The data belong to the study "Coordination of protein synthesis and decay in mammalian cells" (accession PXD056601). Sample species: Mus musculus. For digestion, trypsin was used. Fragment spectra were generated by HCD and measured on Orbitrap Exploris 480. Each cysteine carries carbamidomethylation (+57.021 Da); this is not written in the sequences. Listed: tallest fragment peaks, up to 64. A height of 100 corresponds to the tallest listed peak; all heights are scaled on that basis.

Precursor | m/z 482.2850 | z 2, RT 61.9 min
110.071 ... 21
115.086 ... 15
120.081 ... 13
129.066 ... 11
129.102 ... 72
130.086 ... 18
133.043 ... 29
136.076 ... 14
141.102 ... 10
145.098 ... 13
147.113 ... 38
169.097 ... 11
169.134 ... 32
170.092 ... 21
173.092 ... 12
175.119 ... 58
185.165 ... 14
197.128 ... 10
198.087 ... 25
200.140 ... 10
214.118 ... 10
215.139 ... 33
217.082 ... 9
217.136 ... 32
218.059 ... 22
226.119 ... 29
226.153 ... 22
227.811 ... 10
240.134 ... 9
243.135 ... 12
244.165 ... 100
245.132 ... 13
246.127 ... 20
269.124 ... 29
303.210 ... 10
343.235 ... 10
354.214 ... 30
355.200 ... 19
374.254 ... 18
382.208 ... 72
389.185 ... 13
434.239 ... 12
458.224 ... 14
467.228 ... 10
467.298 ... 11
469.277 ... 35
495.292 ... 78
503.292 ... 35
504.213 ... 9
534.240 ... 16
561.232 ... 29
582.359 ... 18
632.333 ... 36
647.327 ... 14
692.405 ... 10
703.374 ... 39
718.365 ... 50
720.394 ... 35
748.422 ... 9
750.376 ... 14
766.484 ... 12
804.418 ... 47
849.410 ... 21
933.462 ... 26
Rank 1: APTKPPAGPK - medium
Measured neutral mass: 962.555 Da
Peaks accounted for: 244.165 = y2, 495.292 = b5, 129.102 = y1-18, 703.374 = b8-17, 147.113 = y1, 469.277 = y5, 354.214 = y4-18, 226.119 = PAG internal, 226.153 = y2-18, 355.200 = y4-17, 130.086 = y1-17, 467.298 = a5, 169.097 = b2, 141.102 = a2
Likely interfering peptide: KMEDGVGCLETAEEAKR/4 at m/z 481.48, with 175.119 = y1, 389.185 = b3, 503.292 = y4, 504.213 = b4, 561.232 = b5, 632.333 = y5, 804.418 = y7, 933.462 = y8